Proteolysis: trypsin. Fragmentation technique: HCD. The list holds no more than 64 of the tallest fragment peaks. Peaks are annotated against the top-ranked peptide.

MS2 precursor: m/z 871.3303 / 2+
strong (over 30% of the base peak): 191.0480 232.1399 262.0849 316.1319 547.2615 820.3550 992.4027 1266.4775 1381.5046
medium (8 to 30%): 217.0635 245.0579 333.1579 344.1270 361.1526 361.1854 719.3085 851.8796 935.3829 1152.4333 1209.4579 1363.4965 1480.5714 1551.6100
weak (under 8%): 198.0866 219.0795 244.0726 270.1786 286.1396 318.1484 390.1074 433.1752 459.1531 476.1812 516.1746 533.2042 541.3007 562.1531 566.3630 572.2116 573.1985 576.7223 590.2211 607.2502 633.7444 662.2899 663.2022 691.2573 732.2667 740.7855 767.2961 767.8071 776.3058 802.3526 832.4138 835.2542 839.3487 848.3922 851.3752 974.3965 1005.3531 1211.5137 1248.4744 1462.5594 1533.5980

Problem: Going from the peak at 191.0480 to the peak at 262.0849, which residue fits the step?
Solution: Observed 71.0369, residue mass 71.0371, matched to alanine (A).

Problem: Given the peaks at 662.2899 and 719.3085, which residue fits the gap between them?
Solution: The two peaks differ by 57.0186; this matches glycine (G), residue mass 57.0215.

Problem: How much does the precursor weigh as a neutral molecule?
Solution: From (m/z − 1.00728) × 2 we get 1740.646 Da.

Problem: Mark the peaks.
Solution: {"232.1399": "y2 +GR", "361.1854": "y3 +E", "547.2615": "y4 +W", "662.2899": "y5 +D", "719.3085": "y6 +G", "820.3550": "y7 +T", "935.3829": "y8 +D", "992.4027": "y9 +G", "1152.4333": "y10 +C[+57.0215]", "576.7223": "y10(2+)", "1209.4579": "y11 +G", "1266.4775": "y12 +G", "633.7444": "y12(2+)", "691.2573": "y13(2+) +D", "1480.5714": "y14 +V", "740.7855": "y14(2+)", "1551.6100": "y15 +A", "776.3058": "y15(2+)", "191.0480": "b1 +[+43.0058]-M[+15.9949]", "262.0849": "b2 +A", "361.1526": "b3 +V", "476.1812": "b4 +D", "533.2042": "b5 +G", "590.2211": "b6 +G", "802.3526": "y7-18", "974.3965": "y9-18", "1248.4744": "y12-18", "1363.4965": "y13-18", "1462.5594": "y14-18", "1533.5980": "y15-18", "767.2961": "y15-18(2+)", "198.0866": "b2-64", "244.0726": "b2-18", "572.2116": "b6-18", "333.1579": "a3", "286.1396": "int. AVD", "390.1074": "int. DGGC[+57.0215]"}

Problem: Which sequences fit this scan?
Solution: [+43.0058]-M[+15.9949]AVDGGC[+57.0215]GDTGDWEGR (confidence 0.99)

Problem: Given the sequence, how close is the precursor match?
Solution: The error is -0.4 ppm, given a calculated m/z of 871.3307.

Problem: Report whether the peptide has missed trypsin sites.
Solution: It has none.

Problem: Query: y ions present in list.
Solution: y2, y3, y4, y5, y6, y7, y8, y9, y10, y11, y12, y13, y14 and y15.